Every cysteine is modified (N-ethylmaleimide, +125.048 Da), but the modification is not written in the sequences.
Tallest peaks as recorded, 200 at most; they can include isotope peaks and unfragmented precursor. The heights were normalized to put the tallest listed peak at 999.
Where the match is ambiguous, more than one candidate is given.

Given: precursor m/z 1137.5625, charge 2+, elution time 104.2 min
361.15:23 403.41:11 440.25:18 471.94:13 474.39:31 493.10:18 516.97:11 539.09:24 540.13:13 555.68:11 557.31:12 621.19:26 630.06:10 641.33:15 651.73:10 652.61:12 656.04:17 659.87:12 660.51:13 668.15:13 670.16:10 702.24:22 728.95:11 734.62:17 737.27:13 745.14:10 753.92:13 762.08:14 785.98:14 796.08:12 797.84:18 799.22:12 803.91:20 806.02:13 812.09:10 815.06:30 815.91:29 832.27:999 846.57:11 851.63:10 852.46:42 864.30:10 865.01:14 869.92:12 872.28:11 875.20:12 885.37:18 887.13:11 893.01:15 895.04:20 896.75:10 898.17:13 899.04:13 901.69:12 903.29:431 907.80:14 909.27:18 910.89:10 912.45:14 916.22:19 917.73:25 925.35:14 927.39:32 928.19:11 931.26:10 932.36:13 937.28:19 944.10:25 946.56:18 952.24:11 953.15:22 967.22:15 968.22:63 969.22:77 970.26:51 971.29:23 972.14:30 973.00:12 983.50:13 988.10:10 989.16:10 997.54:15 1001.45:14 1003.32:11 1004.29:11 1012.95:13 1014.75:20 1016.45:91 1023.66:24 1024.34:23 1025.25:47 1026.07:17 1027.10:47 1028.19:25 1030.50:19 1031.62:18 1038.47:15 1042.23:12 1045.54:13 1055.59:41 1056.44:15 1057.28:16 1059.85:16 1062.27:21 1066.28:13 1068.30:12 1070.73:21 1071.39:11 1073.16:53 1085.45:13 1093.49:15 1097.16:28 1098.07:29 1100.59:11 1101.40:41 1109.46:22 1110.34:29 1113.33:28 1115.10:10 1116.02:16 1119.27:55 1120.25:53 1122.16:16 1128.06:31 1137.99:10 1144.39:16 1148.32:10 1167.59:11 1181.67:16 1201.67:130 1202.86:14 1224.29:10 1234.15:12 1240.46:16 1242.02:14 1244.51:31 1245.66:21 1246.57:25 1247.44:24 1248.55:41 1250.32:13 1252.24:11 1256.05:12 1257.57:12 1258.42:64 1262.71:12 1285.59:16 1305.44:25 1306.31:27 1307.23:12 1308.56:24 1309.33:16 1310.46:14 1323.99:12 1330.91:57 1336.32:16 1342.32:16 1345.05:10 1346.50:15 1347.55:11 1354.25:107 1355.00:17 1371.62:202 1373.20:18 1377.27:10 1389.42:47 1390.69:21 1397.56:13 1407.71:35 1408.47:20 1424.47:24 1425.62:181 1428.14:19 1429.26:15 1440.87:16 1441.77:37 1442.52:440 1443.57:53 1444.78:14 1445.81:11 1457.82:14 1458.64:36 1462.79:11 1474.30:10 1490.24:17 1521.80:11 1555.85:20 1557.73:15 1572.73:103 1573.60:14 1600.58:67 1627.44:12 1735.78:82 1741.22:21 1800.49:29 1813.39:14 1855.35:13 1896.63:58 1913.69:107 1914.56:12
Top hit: YFEVYNQEGQLAPNFISVR
Estimated confidence: 0.99
PTMs: none; Theoretical neutral mass: 2273.1117 Da; Explained intensity: 52%
Labelled peaks: y7 = 832.27 | b12 = 1442.52 | y8 = 903.29 | b11 = 1371.62 | b12-NH3 = 1425.62 | y11 = 1201.67 | b11-NH3 = 1354.25 | b16 = 1913.69 | y14 = 1572.73 | y9 = 1016.45 | y15 = 1735.78 | b10 = 1258.42 | b16-NH3 = 1896.63 | b8 = 1073.16 | b12+i = 1443.57 | y13-NH3 = 1441.77 | y13 = 1458.64 | b7-NH3 = 927.39 | b9-NH3 = 1113.33 | y5 = 621.19 | b7 = 944.10 | b12-H2O = 1424.47 | b4 = 539.09 | y3 = 361.15 | b5 = 702.24 | y14+i = 1573.60 | y11+i = 1202.86 | b16+i = 1914.56 | b7-NH3+i = 928.19

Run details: Digestion protease: trypsin. How were the spectra acquired? On Orbitrap Fusion Lumos, using CID. The fragment scans are low resolution (about ±0.5 m/z).